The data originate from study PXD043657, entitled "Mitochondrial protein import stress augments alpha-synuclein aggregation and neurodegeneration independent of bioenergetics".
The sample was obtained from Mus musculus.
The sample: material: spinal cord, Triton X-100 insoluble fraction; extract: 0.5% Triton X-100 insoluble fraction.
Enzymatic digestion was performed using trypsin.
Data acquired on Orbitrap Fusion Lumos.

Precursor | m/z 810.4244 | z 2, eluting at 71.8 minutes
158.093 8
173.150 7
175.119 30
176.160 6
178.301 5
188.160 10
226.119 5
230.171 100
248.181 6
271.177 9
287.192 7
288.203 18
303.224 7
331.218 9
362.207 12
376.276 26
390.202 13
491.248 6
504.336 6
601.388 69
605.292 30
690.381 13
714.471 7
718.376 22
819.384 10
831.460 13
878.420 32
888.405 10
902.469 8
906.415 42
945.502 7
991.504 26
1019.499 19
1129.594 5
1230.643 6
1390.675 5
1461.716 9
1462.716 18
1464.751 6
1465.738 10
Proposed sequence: (+229.16)-C(+57.02)TNILNSNGELR [99%]
Elemental formula: C63[13C]4H115N20[15N]O23S
Precursor error: +2.6 ppm
Explained intensity: 46%
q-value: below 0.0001
Source protein: Calcium-transporting ATPase (Atp2b3, Q0VF55)
Order not fixed by the main ion series: S7-E10
Peaks accounted for: [(230.171, "whole tag"), (605.292, "b3"), (175.119, "y1"), (718.376, "b4"), (288.203, "y2"), (831.460, "b5"), (390.202, "b1"), (690.381, "a4"), (362.207, "a1"), (271.177, "y2-NH3"), (158.093, "y1-NH3"), (902.469, "y8"), (945.502, "b6"), (1230.643, "y11"), (491.248, "b2"), (1129.594, "y10")]